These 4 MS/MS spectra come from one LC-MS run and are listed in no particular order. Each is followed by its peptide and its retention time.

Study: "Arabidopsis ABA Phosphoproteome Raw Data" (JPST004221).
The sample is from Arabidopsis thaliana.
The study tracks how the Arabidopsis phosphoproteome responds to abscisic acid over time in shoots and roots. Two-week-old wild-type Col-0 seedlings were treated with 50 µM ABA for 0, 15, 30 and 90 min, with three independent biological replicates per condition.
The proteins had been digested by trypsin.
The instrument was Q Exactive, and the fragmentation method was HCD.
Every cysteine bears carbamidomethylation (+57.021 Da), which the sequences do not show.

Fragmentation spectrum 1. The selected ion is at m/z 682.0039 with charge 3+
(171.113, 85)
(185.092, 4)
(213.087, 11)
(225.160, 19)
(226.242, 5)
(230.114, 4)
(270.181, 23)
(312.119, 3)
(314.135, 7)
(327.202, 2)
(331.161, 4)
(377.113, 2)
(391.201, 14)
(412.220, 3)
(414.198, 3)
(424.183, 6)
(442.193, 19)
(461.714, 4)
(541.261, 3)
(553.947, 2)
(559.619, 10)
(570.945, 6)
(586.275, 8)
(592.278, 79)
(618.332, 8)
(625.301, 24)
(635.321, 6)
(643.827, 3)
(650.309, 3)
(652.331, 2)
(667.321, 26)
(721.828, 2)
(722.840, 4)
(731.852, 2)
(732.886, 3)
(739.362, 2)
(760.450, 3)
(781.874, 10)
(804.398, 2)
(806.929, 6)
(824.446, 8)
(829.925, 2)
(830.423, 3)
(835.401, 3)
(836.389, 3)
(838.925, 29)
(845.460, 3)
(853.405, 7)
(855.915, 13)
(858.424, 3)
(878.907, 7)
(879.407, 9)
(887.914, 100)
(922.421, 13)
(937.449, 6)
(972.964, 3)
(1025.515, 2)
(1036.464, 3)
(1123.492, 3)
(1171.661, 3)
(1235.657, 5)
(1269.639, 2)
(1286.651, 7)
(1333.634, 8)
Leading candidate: VAVPDTQPLSNPPRT(ph)PM(ox)K 0.99
Assignments: 171.113: b2, 185.092: internal-PD-CO, 213.087: internal-PD, 230.114: internal-TQ, 270.181: b3, 314.135: internal-PDT, 327.202: y3-CH4SO, 391.201: y3, 412.220: internal-PLSN, 442.193: internal-PDTQ, 461.714: y7^2+, 592.278: y15^3+, 618.332: y11-H3PO4^2+, 625.301: y16^3+, 635.321: y11-CH4SO^2+, 652.331: internal-PDTQPL, 667.321: y11^2+, 722.840: y12-NH3^2+, 732.886: y13-H3PO4^2+, 781.874: y13^2+, 824.446: y7-H3PO4, 838.925: y15-H3PO4^2+, 855.915: y15-CH4SO^2+, 858.424: y7-CH4SO, 878.907: y15-H2O^2+, 879.407: y15-NH3^2+, 887.914: y15^2+, 922.421: y7, 937.449: y16^2+, 972.964: y17^2+, 1025.515: y9-H3PO4, 1036.464: y8, 1123.492: y9, 1235.657: y11-H3PO4, 1269.639: y11-CH4SO, 1333.634: y11
Elution time: 56.6 minutes

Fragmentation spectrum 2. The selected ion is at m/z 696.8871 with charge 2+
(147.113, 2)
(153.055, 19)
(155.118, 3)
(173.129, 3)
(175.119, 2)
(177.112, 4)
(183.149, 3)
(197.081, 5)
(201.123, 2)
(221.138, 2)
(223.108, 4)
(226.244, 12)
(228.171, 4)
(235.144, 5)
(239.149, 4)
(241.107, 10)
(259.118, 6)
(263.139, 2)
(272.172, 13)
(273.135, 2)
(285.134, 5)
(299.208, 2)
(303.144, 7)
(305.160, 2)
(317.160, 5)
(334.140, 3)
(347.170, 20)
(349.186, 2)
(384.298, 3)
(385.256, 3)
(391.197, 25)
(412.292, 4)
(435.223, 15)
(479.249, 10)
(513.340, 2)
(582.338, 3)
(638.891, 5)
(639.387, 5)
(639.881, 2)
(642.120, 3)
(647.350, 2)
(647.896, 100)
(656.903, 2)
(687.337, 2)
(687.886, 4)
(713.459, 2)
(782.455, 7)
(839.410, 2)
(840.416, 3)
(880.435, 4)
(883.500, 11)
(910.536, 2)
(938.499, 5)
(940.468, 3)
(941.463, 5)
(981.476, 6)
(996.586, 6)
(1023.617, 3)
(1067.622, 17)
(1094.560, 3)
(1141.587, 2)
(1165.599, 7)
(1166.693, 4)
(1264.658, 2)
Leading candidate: KVALTSLQS(ph)LPR 0.98
Assignments: 173.129: internal-SL-CO, 175.119: y1, 201.123: internal-SL, 228.171: b2, 272.172: y2, 299.208: b3, 384.298: a4, 385.256: y3, 412.292: b4, 513.340: b5, 582.338: y5-H3PO4, 647.896: precursor-H3PO4^2+, 687.886: precursor-H2O^2+, 713.459: b7, 782.455: y7-H3PO4, 880.435: y7, 883.500: y8-H3PO4, 910.536: b9-H3PO4, 981.476: y8, 996.586: y9-H3PO4, 1023.617: b10-H3PO4, 1067.622: y10-H3PO4, 1094.560: y9, 1165.599: y10, 1166.693: y11-H3PO4, 1264.658: y11
Elution time: 73.0 minutes

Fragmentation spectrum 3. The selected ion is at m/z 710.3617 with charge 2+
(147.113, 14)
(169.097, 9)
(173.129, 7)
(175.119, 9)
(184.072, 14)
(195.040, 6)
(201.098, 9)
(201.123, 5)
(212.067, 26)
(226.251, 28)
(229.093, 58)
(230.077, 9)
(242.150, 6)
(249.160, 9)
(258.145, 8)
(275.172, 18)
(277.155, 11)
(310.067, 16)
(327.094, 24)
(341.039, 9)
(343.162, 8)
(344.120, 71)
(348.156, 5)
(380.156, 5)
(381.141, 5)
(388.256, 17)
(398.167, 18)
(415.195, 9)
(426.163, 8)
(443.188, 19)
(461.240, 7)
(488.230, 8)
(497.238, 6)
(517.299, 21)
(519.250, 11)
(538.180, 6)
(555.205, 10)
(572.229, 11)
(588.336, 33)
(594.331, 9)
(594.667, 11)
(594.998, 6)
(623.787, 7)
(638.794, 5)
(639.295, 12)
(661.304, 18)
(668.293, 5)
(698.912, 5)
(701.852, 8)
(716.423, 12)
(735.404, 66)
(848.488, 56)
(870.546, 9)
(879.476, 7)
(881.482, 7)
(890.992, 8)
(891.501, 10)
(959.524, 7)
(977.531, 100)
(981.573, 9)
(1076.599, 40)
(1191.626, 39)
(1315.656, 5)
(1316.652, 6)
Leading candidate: NNDVELFAELQK 0.99
Assignments: 147.113: y1, 201.098: a2, 212.067: b2-NH3, 229.093: b2, 230.077: internal-ND, 242.150: internal-LQ, 258.145: y2-NH3, 275.172: y2, 327.094: b3-NH3, 344.120: b3, 348.156: internal-FAE, 388.256: y3, 415.195: a4, 426.163: b4-NH3, 443.188: b4, 461.240: internal-ELFA, 517.299: y4, 555.205: b5-NH3, 572.229: b5, 588.336: y5, 668.293: b6-NH3, 701.852: precursor-NH3^2+, 735.404: y6, 848.488: y7, 959.524: y8-H2O, 977.531: y8, 1076.599: y9, 1191.626: y10
Elution time: 84.5 minutes

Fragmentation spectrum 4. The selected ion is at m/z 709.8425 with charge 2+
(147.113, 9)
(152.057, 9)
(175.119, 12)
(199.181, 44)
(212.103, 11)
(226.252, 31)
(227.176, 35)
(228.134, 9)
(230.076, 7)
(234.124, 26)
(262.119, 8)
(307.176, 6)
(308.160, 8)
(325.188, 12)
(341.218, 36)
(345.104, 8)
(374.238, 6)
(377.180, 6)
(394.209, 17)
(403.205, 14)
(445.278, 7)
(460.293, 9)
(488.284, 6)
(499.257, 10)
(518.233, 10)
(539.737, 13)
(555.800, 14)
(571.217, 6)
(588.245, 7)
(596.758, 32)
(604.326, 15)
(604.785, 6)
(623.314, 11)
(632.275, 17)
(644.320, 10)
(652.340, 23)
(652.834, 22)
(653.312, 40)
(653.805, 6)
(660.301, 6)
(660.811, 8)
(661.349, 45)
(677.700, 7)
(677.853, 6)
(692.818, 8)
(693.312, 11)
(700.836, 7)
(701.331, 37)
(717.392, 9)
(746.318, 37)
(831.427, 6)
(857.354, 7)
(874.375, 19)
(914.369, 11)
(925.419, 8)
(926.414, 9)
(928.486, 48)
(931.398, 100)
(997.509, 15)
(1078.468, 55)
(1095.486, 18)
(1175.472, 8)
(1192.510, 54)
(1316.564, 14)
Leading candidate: LLNFGQNNDNNR 0.99
Assignments: 175.119: y1, 199.181: a2, 227.176: b2, 228.134: internal-LN, 230.076: internal-ND, 234.124: internal-NF-CO, 262.119: internal-NF, 341.218: b3, 403.205: y3, 460.293: a4, 488.284: b4, 518.233: y4, 539.737: y9^2+, 588.245: y10-NH3^2+, 596.758: y10^2+, 632.275: y5, 700.836: precursor-H2O^2+, 701.331: precursor-NH3^2+, 746.318: y6, 857.354: y7-NH3, 874.375: y7, 914.369: y8-NH3, 931.398: y8, 1078.468: y9, 1192.510: y10
Elution time: 46.4 minutes